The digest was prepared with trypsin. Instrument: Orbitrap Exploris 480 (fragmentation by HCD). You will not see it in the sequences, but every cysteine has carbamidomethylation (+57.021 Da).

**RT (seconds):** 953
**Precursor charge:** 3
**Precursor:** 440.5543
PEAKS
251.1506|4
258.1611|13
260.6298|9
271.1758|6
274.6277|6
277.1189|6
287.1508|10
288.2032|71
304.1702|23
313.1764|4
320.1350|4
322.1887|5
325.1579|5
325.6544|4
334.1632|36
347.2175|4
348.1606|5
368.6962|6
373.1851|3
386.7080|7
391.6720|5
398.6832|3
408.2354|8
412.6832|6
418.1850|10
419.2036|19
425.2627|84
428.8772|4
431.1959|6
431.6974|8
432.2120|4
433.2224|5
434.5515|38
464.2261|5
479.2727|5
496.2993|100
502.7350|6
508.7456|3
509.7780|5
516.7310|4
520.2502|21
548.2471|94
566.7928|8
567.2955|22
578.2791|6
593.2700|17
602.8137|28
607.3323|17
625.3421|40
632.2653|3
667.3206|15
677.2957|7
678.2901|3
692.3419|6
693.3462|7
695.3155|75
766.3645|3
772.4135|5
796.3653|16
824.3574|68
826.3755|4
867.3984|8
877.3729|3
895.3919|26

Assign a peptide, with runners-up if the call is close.
FRDEFEAHIR
Est. probability: 99%

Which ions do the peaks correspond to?
251.1506 [int HI]; 271.1758 [y2-NH3]; 274.6277 [b4^2+]; 277.1189 [int EF]; 287.1508 [b2-NH3]; 288.2032 [y2]; 304.1702 [y5-H2O^2+]; 313.1764 [y5^2+]; 322.1887 [int AHI]; 348.1606 [b5^2+]; 386.7080 [y6^2+]; 408.2354 [y3-NH3]; 412.6832 [b6^2+]; 419.2036 [b3]; 425.2627 [y3]; 434.5515 [parent-H2O^3+]; 479.2727 [y4-NH3]; 496.2993 [y4]; 508.7456 [y8^2+]; 516.7310 [b8^2+]; 520.2502 [a4]; 548.2471 [b4]; 578.2791 [y9-NH3^2+]; 607.3323 [y5-H2O]; 625.3421 [y5]; 667.3206 [a5]; 678.2901 [b5-NH3]; 695.3155 [b5]; 772.4135 [y6]; 796.3653 [a6]; 824.3574 [b6]; 867.3984 [a7]; 895.3919 [b7]

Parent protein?
NADH-quinone oxidoreductase subunit F (MXAN_1085, Q1DDC8), residues 419 to 428.